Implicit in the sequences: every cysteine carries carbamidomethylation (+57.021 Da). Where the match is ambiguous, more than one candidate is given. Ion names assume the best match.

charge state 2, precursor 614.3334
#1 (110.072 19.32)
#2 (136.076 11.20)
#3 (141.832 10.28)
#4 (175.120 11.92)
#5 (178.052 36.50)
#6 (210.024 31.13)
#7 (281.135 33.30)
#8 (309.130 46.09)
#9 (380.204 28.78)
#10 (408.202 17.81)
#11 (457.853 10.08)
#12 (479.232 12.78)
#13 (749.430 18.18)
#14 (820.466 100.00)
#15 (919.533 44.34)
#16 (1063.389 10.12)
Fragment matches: y1 +R at 175.120, y6 at 749.430, y7 +A at 820.466, y8 +V at 919.533, b4 at 309.130, b5 +V at 408.202, b6 +A at 479.232, a4 at 281.135, a5 at 380.204, imm H at 110.072, imm Y at 136.076
Call: GGGHVAQVYAIR (highly likely, 90%)
Measured neutral mass: 1226.652 Da

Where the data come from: Digested with trypsin. Note that the data were acquired on Q Exactive with HCD fragmentation.